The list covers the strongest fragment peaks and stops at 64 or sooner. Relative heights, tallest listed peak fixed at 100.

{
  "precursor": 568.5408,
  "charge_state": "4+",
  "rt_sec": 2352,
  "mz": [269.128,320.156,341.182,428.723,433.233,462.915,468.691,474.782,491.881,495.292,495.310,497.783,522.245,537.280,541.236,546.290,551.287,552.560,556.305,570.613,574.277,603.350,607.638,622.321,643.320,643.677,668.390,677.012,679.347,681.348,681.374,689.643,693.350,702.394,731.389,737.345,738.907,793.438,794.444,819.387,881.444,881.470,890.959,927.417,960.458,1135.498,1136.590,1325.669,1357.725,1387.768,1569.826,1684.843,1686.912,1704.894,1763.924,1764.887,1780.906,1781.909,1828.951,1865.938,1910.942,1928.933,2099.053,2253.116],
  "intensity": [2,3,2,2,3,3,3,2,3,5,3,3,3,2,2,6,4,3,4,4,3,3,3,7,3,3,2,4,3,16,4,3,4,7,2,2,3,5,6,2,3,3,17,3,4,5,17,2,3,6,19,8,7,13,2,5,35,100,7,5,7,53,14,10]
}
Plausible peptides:
#1 ATAVM[Oxidation]PDGQFKDISLADYKGK (confidence 99%)
PTMs: oxidation on M5
Share of listed intensity explained: 50%
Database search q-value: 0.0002
Interpreted peaks: 495.292 (y4) | 681.348 (y6) | 341.182 (y6^2) | 794.444 (y7) | 881.470 (y8) | 497.783 (y9^2) | 1569.826 (y14) | 1684.843 (y15) | 1781.909 (y16) | 1928.933 (y17) | 2099.053 (y19) | 546.290 (y10-18^2) | 1763.924 (y16-18) | 1764.887 (y16-17) | 1910.942 (y17-18)

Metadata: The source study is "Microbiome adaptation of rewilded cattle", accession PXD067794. The sample was taken from Bos taurus. The study examines the gut microbiome of a herd of rewilded cattle foraging on forest plants, grasses and seaweeds, using metagenomics, metaproteomics and plant DNA sequencing. Faecal samples from one collection period were analysed by metaproteomics to see which forages are digested and how microbial functions look. Sample conditions: material: feces; setting: rewilded free-ranging herd, forest and coastal foraging; extract: microbial cell protein, in-gel tryptic digest. Proteolytic enzyme: trypsin. Acquisition was done on timsTOF Pro.